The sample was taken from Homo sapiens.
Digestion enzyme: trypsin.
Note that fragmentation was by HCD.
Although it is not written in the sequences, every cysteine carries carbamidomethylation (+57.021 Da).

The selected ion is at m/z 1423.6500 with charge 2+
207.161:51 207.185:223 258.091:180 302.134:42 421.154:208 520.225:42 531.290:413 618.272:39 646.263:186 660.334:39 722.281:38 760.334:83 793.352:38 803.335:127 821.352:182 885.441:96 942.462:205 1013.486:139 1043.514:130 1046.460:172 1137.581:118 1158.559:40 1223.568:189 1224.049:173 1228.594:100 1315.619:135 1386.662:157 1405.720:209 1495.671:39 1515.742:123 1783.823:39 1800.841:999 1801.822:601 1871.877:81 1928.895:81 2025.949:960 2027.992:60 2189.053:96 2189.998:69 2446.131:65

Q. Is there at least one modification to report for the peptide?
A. Modifications to report: none.

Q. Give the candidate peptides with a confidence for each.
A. VTEAPCYPGAPSTEASGQTGPQEPTSAR
How sure: 99%

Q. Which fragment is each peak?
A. 258.091 [int PC], 302.134 [int TEA], 421.154 [int PCY], 531.290 [y5], 646.263 [int PCYPGA], 660.334 [y6], 793.352 [a7], 803.335 [b7-H2O], 821.352 [b7], 885.441 [y8], 942.462 [y9], 1013.486 [y21++], 1043.514 [y10], 1046.460 [b10], 1223.568 [y24++], 1228.594 [y12], 1315.619 [y13], 1386.662 [y14], 1783.823 [y18-NH3], 1800.841 [y18], 1871.877 [y19], 1928.895 [y20], 2025.949 [y21], 2446.131 [y24]